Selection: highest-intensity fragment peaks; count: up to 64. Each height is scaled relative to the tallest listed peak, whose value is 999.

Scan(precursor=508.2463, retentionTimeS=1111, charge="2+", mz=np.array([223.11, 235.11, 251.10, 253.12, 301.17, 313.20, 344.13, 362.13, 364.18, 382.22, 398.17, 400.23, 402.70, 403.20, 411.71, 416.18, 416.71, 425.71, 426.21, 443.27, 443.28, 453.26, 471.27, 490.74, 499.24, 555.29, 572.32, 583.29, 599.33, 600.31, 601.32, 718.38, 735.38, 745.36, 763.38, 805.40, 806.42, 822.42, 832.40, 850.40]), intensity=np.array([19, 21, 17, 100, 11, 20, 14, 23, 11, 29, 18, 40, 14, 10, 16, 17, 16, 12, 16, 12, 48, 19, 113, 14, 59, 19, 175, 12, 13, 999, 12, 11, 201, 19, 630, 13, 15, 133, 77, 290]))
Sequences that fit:
#1 RGVSAEYSF	0.99
Mods: none | Calculated monoisotopic mass: 1014.4771 Da | Organism: Mus musculus | Neutral mass: 1014.478 Da | Residues the ladder does not order: R1-V3
Assignments:
mz,ion
235.11,y2-18
253.12,y2
313.20,b3
382.22,b4-18
398.17,y3-18
400.23,b4
416.18,y3
416.71,b8-18^2
425.71,b8^2
443.28,a5
453.26,b5-18
471.27,b5
499.24,prec-18^2
572.32,a6
583.29,b6-17
600.31,b6
735.38,a7
745.36,b7-18
763.38,b7
822.42,a8
832.40,b8-18
850.40,b8

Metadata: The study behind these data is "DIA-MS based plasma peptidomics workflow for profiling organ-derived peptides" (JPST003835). Sampled organism(s): Mus musculus. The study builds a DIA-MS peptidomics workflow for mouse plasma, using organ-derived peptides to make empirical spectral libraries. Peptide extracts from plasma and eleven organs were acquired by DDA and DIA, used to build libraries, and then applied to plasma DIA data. Experimental condition: material: plasma; extract: endogenous peptide extract. Digestion enzyme: none used. Tandem mass spectra were obtained on timsTOF HT.